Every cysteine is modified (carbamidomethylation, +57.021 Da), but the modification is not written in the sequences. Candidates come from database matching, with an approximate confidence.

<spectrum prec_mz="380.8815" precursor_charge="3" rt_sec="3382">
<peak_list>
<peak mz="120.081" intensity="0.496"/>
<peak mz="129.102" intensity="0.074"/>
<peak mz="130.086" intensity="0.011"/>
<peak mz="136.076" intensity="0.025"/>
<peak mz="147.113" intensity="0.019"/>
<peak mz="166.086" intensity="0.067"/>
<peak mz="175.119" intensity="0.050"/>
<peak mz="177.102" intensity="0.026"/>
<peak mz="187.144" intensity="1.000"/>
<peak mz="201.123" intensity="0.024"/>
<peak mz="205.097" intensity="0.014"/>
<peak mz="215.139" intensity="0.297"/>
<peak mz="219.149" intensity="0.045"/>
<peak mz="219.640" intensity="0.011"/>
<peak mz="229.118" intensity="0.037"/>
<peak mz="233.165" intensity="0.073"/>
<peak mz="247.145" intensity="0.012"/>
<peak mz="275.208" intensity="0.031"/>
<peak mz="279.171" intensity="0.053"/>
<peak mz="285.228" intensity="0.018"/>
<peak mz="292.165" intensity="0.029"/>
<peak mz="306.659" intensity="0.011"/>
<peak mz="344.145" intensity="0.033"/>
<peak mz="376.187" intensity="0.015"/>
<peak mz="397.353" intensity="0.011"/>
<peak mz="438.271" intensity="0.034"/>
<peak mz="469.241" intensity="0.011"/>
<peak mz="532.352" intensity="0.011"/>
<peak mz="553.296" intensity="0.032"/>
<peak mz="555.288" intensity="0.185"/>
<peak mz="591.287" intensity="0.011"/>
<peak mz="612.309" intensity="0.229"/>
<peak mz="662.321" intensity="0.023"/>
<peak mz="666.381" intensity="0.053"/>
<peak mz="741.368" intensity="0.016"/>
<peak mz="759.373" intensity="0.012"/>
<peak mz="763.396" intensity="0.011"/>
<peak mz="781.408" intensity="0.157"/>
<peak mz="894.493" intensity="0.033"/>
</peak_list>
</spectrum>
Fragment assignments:
120.081 imm F
129.102 y(1)-H2O+
130.086 y(1)-NH3+
136.076 imm Y
147.113 y(1)+
219.149 a(2)+
219.640 y(3)++
247.145 b(2)+
275.208 y(2)+
344.145 int(DLD)
376.187 int(FLD)
438.271 y(3)+
553.296 y(4)+
666.381 y(5)+
763.396 y(6)-H2O+
781.408 y(6)+
894.493 y(7)+
Top candidate: VFLDLDYKK 0.99
Modifications: none
Calculated mass: 1139.6227 Da
Mass error: +0.0 ppm
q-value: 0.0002
Precursor neutral mass: 1139.623 Da
Termini: one end was not made by the enzyme
Order not shown by the fragments: V1-F2

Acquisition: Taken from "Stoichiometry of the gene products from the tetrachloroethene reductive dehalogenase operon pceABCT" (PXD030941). Proteins were digested with trypsin. Recorded on Orbitrap Exploris 480.